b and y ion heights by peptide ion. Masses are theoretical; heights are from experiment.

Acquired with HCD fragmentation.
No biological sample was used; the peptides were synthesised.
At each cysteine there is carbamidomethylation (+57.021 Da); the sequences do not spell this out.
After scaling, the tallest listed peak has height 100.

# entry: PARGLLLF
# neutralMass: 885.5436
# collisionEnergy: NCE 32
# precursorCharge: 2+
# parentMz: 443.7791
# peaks
- 166.086, 41 [y1+]
- 248.156, 6 [b5++]
- 279.170, 9 [y2+]
- 304.698, 10 [b6++]
- 325.198, 3 [b3+]
- 361.240, 1 [b7++]
- 382.220, 2 [b4+]
- 495.304, 25 [b5+]
- 608.388, 100 [b6+]
- 718.461, 2 [y6+]
- 721.472, 28 [b7+]
- 789.498, 2 [y7+]

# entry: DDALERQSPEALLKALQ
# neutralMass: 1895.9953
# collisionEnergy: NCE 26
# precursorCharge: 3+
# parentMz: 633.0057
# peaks
- 147.076, 37 [y1+]
- 231.061, 73 [b2+]
- 260.160, 7 [y2+]
- 302.098, 96 [b3+]
- 331.198, 2 [y3+]
- 343.234, 5 [y6++]
- 350.667, 2 [b6++]
- 378.753, 2 [y7++]
- 414.696, 10 [b7++]
- 415.182, 24 [b4+]
- 443.274, 3 [y8++]
- 458.212, 45 [b8++]
- 459.293, 27 [y4+]
- 491.800, 100 [y9++]
- 506.738, 13 [b9++]
- 535.316, 6 [y10++]
- 544.225, 6 [b5+]
- 571.260, 39 [b10++]
- 572.377, 59 [y5+]
- 606.778, 51 [b11++]
- 663.320, 22 [b12++]
- 677.396, 18 [y12++]
- 685.461, 29 [y6+]
- 700.326, 10 [b6+]
- 719.862, 7 [b13++]
- 741.917, 71 [y13++]
- 756.498, 34 [y7+]
- 783.910, 5 [b14++]
- 798.459, 54 [y14++]
- 819.428, 47 [b15++]
- 828.385, 24 [b7+]
- 833.978, 37 [y15++]
- 875.970, 54 [b16++]
- 885.540, 10 [y8+]
- 915.417, 86 [b8+]
- 982.593, 23 [y9+]
- 1141.512, 8 [b10+]
- 1212.549, 12 [b11+]
- 1325.633, 2 [b12+]

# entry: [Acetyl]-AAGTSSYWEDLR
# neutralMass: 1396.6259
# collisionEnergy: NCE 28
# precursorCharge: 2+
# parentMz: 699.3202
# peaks
- 175.119, 34 [y1+]
- 185.092, 45 [b2+]
- 242.114, 59 [b3+]
- 288.203, 83 [y2+]
- 343.161, 49 [b4+]
- 403.230, 25 [y3+]
- 528.243, 5 [y8++]
- 532.273, 36 [y4+]
- 718.352, 89 [y5+]
- 881.415, 55 [y6+]
- 968.447, 73 [y7+]
- 1055.479, 100 [y8+]
- 1156.527, 18 [y9+]
- 1213.548, 17 [y10+]

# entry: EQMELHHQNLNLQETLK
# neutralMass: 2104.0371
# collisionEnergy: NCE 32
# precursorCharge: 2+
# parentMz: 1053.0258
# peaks
- 147.113, 29 [y1+]
- 258.108, 45 [b2+]
- 260.197, 26 [y2+]
- 361.245, 57 [y3+]
- 389.149, 15 [b3+]
- 490.287, 42 [y4+]
- 517.230, 4 [b8++]
- 518.192, 23 [b4+]
- 574.251, 12 [b9++]
- 618.346, 33 [y5+]
- 630.793, 16 [b10++]
- 631.276, 12 [b5+]
- 669.362, 27 [y11++]
- 687.815, 76 [b11++]
- 731.430, 21 [y6+]
- 737.892, 52 [y12++]
- 744.357, 61 [b12++]
- 768.334, 56 [b6+]
- 794.434, 27 [y13++]
- 808.386, 44 [b13++]
- 845.473, 29 [y7+]
- 858.955, 13 [y14++]
- 872.907, 42 [b14++]
- 905.393, 62 [b7+]
- 923.431, 30 [b15++]
- 924.475, 24 [y15++]
- 958.557, 16 [y8+]
- 979.973, 19 [b16++]
- 988.505, 6 [y16++]
- 1033.452, 29 [b8+]
- 1072.600, 37 [y9+]
- 1147.495, 23 [b9+]
- 1200.658, 42 [y10+]
- 1260.579, 34 [b10+]
- 1337.717, 100 [y11+]
- 1374.622, 34 [b11+]
- 1474.776, 39 [y12+]
- 1487.706, 35 [b12+]
- 1615.765, 15 [b13+]
- 1744.807, 11 [b14+]
- 1847.943, 5 [y15+]

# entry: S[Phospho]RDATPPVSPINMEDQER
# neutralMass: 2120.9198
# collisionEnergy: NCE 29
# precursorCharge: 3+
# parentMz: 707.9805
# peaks
- 175.119, 6 [y1+]
- 304.162, 5 [y2+]
- 354.639, 20 [b6++]
- 403.166, 25 [b7++]
- 432.220, 10 [y3+]
- 452.700, 5 [b8++]
- 496.216, 14 [b9++]
- 544.742, 7 [b10++]
- 547.247, 18 [y4+]
- 566.259, 94 [y9++]
- 609.775, 49 [y10++]
- 611.219, 66 [b5+]
- 676.290, 35 [y5+]
- 756.362, 33 [y13++]
- 807.330, 29 [y6+]
- 904.392, 37 [b8+]
- 921.373, 100 [y7+]
- 974.411, 12 [b17++]
- 991.424, 29 [b9+]
- 1034.457, 24 [y8+]
- 1131.510, 57 [y9+]
- 1218.542, 33 [y10+]
- 1317.610, 6 [y11+]
- 1414.663, 5 [y12+]

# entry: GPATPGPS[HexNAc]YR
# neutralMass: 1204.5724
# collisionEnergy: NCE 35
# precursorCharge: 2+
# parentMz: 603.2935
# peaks
- 155.081, 29 [b2+]
- 175.119, 5 [y1+]
- 226.119, 20 [b3+]
- 327.166, 13 [b4+]
- 338.182, 1 [y2+]
- 440.214, 3 [y6++]
- 725.346, 4 [y4+]
- 782.368, 7 [y5+]
- 879.421, 100 [y6+]
- 980.468, 7 [y7+]
- 1051.505, 7 [y8+]

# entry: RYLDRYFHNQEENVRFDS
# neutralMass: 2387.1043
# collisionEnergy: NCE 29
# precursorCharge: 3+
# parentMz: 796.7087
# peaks
- 221.077, 7 [y2+]
- 352.696, 13 [b5++]
- 507.761, 20 [b7++]
- 524.246, 7 [y4+]
- 548.283, 93 [b4+]
- 576.291, 20 [b8++]
- 623.315, 7 [y5+]
- 633.312, 27 [b9++]
- 687.805, 13 [y11++]
- 737.358, 27 [y6+]
- 761.863, 40 [b11++]
- 826.384, 40 [b12++]
- 866.400, 33 [y7+]
- 883.406, 47 [b13++]
- 920.922, 100 [y14++]
- 932.940, 33 [b14++]
- 995.443, 20 [y8+]
- 1116.509, 47 [y17++]
- 1123.501, 20 [y9+]
- 1237.544, 27 [y10+]

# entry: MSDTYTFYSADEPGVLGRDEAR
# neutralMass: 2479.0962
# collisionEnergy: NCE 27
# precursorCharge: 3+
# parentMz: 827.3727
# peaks
- 175.119, 6 [y1+]
- 219.080, 7 [b2+]
- 246.156, 11 [y2+]
- 334.107, 8 [b3+]
- 375.199, 5 [y3+]
- 435.154, 12 [b4+]
- 535.291, 22 [y10++]
- 599.812, 38 [y11++]
- 657.326, 8 [y12++]
- 692.844, 14 [y13++]
- 699.265, 3 [b6+]
- 736.360, 46 [y14++]
- 816.432, 2 [y7+]
- 817.892, 73 [y15++]
- 891.426, 66 [y16++]
- 941.950, 100 [y17++]
- 1023.482, 43 [y18++]
- 1069.575, 4 [y10+]
- 1074.006, 20 [y19++]
- 1131.519, 18 [y20++]
- 1175.035, 20 [y21++]
- 1198.617, 4 [y11+]

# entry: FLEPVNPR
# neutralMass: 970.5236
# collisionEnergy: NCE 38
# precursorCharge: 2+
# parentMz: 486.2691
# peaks
- 175.119, 4 [y1+]
- 261.160, 16 [b2+]
- 272.172, 20 [y2+]
- 291.672, 7 [y5++]
- 386.215, 12 [y3+]
- 485.283, 10 [y4+]
- 582.336, 100 [y5+]
- 711.378, 38 [y6+]
- 824.462, 7 [y7+]

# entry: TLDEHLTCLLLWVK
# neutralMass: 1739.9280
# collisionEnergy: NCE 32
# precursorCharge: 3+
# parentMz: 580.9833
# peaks
- 147.113, 28 [y1+]
- 215.139, 30 [b2+]
- 246.181, 26 [y2+]
- 273.176, 2 [y4++]
- 330.166, 2 [b3+]
- 386.260, 2 [y6++]
- 405.703, 2 [b7++]
- 432.261, 33 [y3+]
- 466.275, 2 [y7++]
- 485.719, 4 [b8++]
- 542.261, 4 [b9++]
- 545.345, 37 [y4+]
- 596.267, 20 [b5+]
- 641.871, 36 [y10++]
- 658.429, 33 [y5+]
- 706.392, 11 [y11++]
- 709.352, 11 [b6+]
- 763.905, 100 [y12++]
- 771.513, 16 [y6+]
- 810.399, 8 [b7+]
- 820.447, 31 [y13++]
- 931.543, 19 [y7+]
- 970.430, 12 [b8+]
- 1032.591, 38 [y8+]
- 1083.514, 10 [b9+]
- 1145.675, 19 [y9+]
- 1196.598, 4 [b10+]
- 1309.682, 2 [b11+]